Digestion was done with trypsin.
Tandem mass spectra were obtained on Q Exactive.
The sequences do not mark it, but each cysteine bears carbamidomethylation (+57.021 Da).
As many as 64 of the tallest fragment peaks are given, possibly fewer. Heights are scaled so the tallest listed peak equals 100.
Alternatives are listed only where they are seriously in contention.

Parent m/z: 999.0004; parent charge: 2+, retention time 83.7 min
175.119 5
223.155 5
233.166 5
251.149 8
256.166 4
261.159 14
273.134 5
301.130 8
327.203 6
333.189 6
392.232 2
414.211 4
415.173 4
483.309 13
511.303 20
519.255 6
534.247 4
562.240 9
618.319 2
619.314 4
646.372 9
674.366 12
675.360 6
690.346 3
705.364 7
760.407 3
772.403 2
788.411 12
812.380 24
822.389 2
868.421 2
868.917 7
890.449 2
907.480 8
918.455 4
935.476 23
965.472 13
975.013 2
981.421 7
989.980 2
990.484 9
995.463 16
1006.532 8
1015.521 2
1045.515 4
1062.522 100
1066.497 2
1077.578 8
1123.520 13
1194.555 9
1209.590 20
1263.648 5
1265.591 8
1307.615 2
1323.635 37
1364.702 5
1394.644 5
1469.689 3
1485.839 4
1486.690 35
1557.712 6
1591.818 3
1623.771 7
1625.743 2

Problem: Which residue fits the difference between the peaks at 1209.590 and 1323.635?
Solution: Between the peaks lies a gap of 114.045, matching asparagine (N), for which the residue mass is 114.043.

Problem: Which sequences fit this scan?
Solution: FLLHYNFPPYSVGETGR
How sure: 0.99

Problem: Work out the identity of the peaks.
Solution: 175.119 y1, 333.189 y3, 519.255 y5, 618.319 y6, 705.364 y7, 868.421 y8, 965.472 y9, 1062.522 y10, 1209.590 y11, 1323.635 y12, 1486.690 y13, 1623.771 y14, 812.380 y14(2+), 868.917 y15(2+), 261.159 b2, 511.303 b4, 674.366 b5, 788.411 b6, 935.476 b7, 690.346 b11(2+), 1469.689 y13-17, 918.455 b7-17, 233.166 a2, 483.309 a4, 646.372 a5, 907.480 a7, 990.484 prec-17(2+), 223.155 int(LH-28), 251.149 int(LH), 273.134 int(HY-28), 301.130 int(HY), 414.211 int(LHY), 415.173 int(HYN), 562.240 int(HYNF)

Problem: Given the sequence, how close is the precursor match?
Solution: Theory gives m/z 998.9994; the error is then +1.0 ppm.

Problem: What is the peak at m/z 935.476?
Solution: m/z 935.476 is labelled b7, which refers to the first 7 residues (FLLHYNF), charge 1+.

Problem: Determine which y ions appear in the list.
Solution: y1, y3, y5, y6, y7, y8, y9, y10, y11, y12, y13, y14 and y15.

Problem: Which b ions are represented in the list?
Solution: b2, b4, b5, b6, b7 and b11.